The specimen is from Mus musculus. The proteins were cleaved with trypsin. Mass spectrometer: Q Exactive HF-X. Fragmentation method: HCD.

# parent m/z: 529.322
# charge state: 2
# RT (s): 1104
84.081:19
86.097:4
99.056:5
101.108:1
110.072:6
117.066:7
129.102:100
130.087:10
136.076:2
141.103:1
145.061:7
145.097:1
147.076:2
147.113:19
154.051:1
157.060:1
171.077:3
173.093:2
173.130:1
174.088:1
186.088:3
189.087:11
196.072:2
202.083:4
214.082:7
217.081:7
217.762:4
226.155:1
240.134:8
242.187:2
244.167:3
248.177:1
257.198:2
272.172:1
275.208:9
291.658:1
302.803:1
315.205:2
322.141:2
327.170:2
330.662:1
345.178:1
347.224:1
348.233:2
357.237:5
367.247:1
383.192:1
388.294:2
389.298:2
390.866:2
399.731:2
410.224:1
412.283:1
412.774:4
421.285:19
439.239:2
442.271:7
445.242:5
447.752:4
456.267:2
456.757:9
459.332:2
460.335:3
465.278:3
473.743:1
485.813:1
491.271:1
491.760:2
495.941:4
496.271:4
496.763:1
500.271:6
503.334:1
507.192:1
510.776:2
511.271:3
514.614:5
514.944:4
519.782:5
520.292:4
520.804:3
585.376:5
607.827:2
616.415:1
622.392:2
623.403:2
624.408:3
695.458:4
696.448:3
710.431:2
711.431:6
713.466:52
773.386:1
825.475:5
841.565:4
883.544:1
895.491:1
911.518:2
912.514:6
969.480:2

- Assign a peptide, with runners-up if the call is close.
  SEKPLRSIK
Confidence: very strong
Not ruled out: nothing close

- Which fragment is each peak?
    147.113 y1
  347.224 y3
  503.334 y4
  616.415 y5
  713.466 y6
  357.237 y6(2+)
  841.565 y7
  421.285 y7(2+)
  485.813 y8(2+)
  217.081 b2
  345.178 b3
  399.731 b7(2+)
  911.518 b8
  456.267 b8(2+)
  129.102 y1-H2O
  130.087 y1-NH3
  242.187 y2-H2O
  695.458 y6-H2O
  696.448 y6-NH3
  348.233 y6-H2O(2+)
  412.283 y7-H2O(2+)
  412.774 y7-NH3(2+)
  327.170 b3-H2O
  447.752 b8-NH3(2+)
  189.087 a2
  520.804 parent-NH3(2+)
  367.247 internal PLR
  84.081 immonium K-NH3
  86.097 immonium L/I
  101.108 immonium K

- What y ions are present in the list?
  y1, y3, y4, y5, y6, y7 and y8.

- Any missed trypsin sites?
  1, C-terminal to R6.